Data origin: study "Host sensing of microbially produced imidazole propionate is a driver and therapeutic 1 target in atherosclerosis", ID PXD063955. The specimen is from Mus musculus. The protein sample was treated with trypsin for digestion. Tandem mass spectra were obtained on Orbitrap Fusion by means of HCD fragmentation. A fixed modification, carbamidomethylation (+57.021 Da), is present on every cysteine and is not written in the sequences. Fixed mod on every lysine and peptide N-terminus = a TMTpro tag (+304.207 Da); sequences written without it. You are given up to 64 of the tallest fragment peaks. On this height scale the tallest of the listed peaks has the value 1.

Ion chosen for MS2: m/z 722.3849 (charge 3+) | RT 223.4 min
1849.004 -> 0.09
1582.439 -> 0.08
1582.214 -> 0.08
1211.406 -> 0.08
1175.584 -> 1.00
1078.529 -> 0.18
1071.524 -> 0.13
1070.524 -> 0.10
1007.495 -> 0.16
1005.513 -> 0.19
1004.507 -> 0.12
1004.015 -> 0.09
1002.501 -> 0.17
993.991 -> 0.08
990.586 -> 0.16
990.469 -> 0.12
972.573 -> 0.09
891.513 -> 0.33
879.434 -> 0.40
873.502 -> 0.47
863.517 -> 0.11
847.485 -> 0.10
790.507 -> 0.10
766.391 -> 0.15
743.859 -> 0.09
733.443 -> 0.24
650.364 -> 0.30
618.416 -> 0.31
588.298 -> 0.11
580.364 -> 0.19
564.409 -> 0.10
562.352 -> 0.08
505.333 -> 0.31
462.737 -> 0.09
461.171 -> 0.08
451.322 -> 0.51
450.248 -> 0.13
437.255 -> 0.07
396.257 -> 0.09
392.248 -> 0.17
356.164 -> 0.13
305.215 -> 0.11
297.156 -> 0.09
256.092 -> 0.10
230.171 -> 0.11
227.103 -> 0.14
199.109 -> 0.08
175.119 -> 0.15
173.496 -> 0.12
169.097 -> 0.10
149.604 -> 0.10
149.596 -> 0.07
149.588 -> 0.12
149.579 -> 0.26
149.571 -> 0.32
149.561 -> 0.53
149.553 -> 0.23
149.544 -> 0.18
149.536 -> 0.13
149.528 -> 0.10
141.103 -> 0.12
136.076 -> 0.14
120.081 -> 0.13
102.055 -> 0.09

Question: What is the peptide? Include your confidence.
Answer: {"SILDGTVPAQGGDSIFQR": "90%"}

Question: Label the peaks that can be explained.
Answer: 1175.584 y11, 873.502 b6-H2O, 879.434 y8, 891.513 b6, 505.333 b2, 618.416 b3, 650.364 y5, 733.443 b4, 1078.529 y10, 392.248 b1, 990.586 b7, 1007.495 y9, 175.119 y1, 120.081 immonium F, 450.248 y3, 990.469 y9-NH3, 141.103 int(PA-CO), 588.298 y11++, 863.517 a6, 305.215 tag ion, 169.097 int(PA), 972.573 b7-H2O, 297.156 int(PAQ)

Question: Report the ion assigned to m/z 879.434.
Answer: m/z 879.434 = y8; the last 8 residues (GGDSIFQR), charge 1+.

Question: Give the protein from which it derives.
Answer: Protein disulfide-isomerase TMX3 (Tmx3, Q8BXZ1), residues 341 to 358.